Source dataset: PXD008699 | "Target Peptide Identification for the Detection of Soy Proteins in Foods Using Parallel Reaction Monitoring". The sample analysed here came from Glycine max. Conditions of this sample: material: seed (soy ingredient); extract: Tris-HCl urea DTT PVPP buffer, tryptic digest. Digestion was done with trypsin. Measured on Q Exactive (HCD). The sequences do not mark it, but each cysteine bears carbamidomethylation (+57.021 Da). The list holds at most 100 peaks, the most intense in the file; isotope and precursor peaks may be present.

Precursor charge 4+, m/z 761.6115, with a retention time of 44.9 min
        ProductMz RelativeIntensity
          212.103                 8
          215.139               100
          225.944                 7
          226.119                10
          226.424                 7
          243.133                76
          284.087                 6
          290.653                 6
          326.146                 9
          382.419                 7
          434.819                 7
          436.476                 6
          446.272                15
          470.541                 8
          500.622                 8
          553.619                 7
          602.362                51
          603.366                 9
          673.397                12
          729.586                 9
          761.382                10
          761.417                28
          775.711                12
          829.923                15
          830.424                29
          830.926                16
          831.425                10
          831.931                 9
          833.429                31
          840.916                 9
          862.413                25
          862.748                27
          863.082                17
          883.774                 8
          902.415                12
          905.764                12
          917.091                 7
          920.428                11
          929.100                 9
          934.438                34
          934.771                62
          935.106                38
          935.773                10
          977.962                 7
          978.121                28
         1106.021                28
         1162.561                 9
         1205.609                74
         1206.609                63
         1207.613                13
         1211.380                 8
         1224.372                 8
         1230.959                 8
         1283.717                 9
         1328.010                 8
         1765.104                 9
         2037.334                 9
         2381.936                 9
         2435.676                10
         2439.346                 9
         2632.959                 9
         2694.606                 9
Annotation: y4 446.272, y6 +GV 602.362, y7 +A 673.397, y8 +C 833.429, y11 +PFQ 1205.609, y15++ 829.923, y15+++ 553.619, y20++ 1162.561, y23+++ +GGF 862.413, y25+++ +SE 934.438, b2 +IE 243.133, a2 215.139, int. NP 212.103, int. NPN 326.146, y6 M+1 603.366, y23+++ M+1 862.748, y23+++ M+2 863.082, y25+++ M+1 934.771, y25+++ M+2 935.106, y11 M+1 1206.609, y11 M+2 1207.613
Leading candidate: IESEGGFIETWNPNNKPFQCAGVALSR + a sodium ion in place of a proton (+21.982 Da) (site open) (prob. 40%)